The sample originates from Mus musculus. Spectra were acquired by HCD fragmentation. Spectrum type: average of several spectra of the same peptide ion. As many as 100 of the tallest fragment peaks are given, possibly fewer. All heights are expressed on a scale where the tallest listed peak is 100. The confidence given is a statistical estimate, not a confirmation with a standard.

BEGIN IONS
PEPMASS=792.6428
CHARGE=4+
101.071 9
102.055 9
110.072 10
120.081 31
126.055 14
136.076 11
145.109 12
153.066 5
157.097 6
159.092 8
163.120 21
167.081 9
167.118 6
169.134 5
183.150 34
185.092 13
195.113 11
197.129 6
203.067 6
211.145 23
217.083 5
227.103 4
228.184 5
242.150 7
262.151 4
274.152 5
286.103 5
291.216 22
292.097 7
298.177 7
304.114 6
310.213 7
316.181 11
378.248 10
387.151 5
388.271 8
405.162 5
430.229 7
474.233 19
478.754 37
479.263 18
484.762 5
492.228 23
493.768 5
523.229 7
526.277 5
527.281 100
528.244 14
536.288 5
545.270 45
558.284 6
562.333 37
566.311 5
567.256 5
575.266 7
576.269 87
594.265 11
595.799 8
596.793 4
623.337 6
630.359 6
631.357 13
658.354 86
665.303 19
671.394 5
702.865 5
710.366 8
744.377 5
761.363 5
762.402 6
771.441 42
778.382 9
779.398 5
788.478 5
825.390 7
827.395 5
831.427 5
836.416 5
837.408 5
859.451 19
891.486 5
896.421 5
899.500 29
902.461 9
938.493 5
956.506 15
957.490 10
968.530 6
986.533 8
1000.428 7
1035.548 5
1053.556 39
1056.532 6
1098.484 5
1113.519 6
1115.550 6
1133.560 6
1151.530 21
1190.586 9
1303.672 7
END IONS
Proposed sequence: (itraq4)-EAEALLQSM(ox)GLTTDSPIVPPPMS(ph)PSSK(itraq4)
Match probability: 99%
Theoretical neutral mass: 3166.5423 Da; Intensity explained: 70%; Backbone bonds with an ion: 14 of 26; Species: Mus musculus
Peak identities: 291.216 (y_1); 378.248 (y_2); 562.333 (y_4); 1151.530 (y_9); 576.269 (y_9^2); 274.152 (b_1); 474.233 (b_3); 545.270 (b_4); 658.354 (b_5); 771.441 (b_6); 899.500 (b_7); 986.533 (b_8); 1133.560 (b_9); 1190.586 (b_10); 1303.672 (b_11); 631.357 (y_5-H3PO4); 316.181 (y_5-H3PO4^2); 762.402 (y_6-H3PO4); 859.451 (y_7-H3PO4); 430.229 (y_7-H3PO4^2); 956.506 (y_8-H3PO4); 478.754 (y_8-H3PO4^2); 1053.556 (y_9-H3PO4); 527.281 (y_9-H3PO4^2); 1115.550 (b_9-H2O); 630.359 (a_5); 1056.532 (precursor^3); 157.097 (int(SP-CO)); 167.081 (int(SP-H2O)); 167.118 (int(PP-CO)); 169.134 (int(VP-CO)); 183.150 (int(PI-CO)); 185.092 (int(SP)); 195.113 (int(PP)); 197.129 (int(VP)); 203.067 (int(DS)); 211.145 (int(PI)); 217.083 (int(TD)); 242.150 (int(LQ)); 286.103 (int(TDS-H2O)); 292.097 (int(SM(ox)G)); 298.177 (int(SPI)); 304.114 (int(TDS)); 310.213 (int(PIV)); 405.162 (int(TTDS)); 101.071 (immonium Q); 102.055 (immonium E); 145.109 (tag ion); 479.263 (y_8-H3PO4^2+i)